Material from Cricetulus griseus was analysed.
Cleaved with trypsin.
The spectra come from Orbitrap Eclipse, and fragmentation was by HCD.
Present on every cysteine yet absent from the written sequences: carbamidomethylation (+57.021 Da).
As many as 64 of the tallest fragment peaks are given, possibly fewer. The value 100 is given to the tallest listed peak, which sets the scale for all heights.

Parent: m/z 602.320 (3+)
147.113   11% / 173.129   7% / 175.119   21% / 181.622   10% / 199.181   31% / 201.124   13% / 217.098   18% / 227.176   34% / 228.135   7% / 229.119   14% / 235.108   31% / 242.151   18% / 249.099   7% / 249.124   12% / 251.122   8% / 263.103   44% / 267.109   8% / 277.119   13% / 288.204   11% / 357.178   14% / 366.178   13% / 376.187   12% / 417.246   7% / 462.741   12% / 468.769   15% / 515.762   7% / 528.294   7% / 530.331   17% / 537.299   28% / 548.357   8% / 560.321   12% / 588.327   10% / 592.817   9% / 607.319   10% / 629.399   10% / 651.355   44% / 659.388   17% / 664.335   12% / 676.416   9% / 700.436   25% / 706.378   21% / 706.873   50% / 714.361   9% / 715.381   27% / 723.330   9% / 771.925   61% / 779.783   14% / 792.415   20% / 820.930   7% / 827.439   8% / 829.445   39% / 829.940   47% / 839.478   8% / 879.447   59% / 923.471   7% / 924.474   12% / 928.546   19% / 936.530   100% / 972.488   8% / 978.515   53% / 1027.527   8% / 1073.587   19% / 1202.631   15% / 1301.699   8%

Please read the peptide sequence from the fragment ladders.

Precursor neutral mass is 1803.938 Da (m/z 602.320, charge state 3+).

y series from the C-terminal end, starting value H2O + H+ (19.018):
y1 175.119: +156.101 = R
y2 288.204: +113.085 = L/I
y4 548.357: +260.153 = a gap that could be F + L/I
y5 676.416: +128.059 = Q
y6 839.478: +163.062 = Y
y7 936.530: +97.052 = P
y8 1073.587: +137.057 = H
y9 1202.631: +129.044 = E
y10 1301.699: +99.068 = V
MH+ minus the last y ion: 503.25 = a stretch of undetermined residues

b series, reading in from the N-terminus, initial value a proton (1.007):
b2 263.103: +262.096 = a gap that could be D + F, or M + M
b3 376.187: +113.084 = L/I

The complement of y 1301.699 lies 128.07 from b 376.187: Q

These singly charged ions give only part of the sequence: [262.096 Da]LQVEHPYQ[260.153 Da]LR. Leu and Ile weigh the same, so both are written L.

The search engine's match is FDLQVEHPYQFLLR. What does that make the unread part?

262.096 Da is FD, whose residues add up to 262.095.
260.153 Da is FL, whose residues add up to 260.152.
Its calculated mass is 1803.931 Da, and the precursor gives 1803.938.

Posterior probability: 99%
Assignments: 175.12 = y1 +R, 288.20 = y2 +L, 548.36 = y4 +FL, 676.42 = y5 +Q, 839.48 = y6 +Y, 936.53 = y7 +P, 468.77 = y7++, 1073.59 = y8 +H, 537.30 = y8++, 1202.63 = y9 +E, 1301.70 = y10 +V, 651.36 = y10++, 715.38 = y11++ +Q, 771.93 = y12++ +L, 829.45 = y13++ +D, 263.10 = b2 +FD, 376.19 = b3 +L, 659.39 = y5-NH3, 592.82 = y9-H2O++, 706.38 = y11-H2O++, 706.87 = y11-NH3++, 820.93 = y13-NH3++, 235.11 = a2, 201.12 = internal DL-CO, 228.14 = internal QV, 229.12 = internal DL, 242.15 = internal LQ, 249.10 = internal EH-H2O, 267.11 = internal EH, 357.18 = internal DLQ, 366.18 = internal VEH, 829.94 = y13++ 13C
Looks chimeric with: LLVSGFWGVAR [z=2] - 227.18 = b2, 588.33 = y5, 792.42 = y7, 879.45 = y8, 978.52 = y9